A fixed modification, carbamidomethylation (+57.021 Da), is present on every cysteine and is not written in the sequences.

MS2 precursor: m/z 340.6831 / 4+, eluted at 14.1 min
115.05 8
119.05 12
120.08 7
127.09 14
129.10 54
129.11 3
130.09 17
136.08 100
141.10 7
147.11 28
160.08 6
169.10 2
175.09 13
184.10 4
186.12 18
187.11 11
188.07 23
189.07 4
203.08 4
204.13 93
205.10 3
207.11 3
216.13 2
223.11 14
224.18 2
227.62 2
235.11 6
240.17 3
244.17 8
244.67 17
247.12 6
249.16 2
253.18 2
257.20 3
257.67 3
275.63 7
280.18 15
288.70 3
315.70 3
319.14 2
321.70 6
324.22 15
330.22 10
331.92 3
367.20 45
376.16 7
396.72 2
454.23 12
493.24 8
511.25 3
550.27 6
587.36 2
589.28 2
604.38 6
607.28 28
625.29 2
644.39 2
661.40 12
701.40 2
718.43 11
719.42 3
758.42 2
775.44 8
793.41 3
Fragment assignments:
* 147.11 = y1 +K
* 204.13 = y2 +G
* 367.20 = y3 +Y
* 184.10 = y3^2+
* 454.23 = y4 +S
* 227.62 = y4^2+
* 511.25 = y5 +G
* 625.29 = y7 +GG
* 257.20 = b2 +KK
* 129.10 = b2^2+
* 604.38 = b5 +IYA
* 130.09 = y1-NH3
* 186.12 = y2-H2O
* 187.11 = y2-NH3
* 493.24 = y5-H2O
* 247.12 = y5-H2O^2+
* 550.27 = y6-H2O
* 275.63 = y6-H2O^2+
* 607.28 = y7-H2O
* 240.17 = b2-NH3
* 587.36 = b5-NH3
* 115.05 = GG internal
* 175.09 = AM-CO internal
* 189.07 = MG internal
* 203.08 = AM internal
* 207.11 = YA-CO internal
* 235.11 = YA internal
* 136.08 = imm Y
Call: KKIYAMGGGSYGK
Estimated confidence: confident
PTMs: none; Formula: C61H98N16O17S; Precursor mass error: +1.2 ppm; Explained intensity: 68%; Bond coverage: 8 of 12; Protein: Gigaxonin (GAN, Q9H2C0); Order not fixed by the main ion series: I3-A5

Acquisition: organism=Homo sapiens. Protease for the digest: trypsin. Fragmentation method: HCD.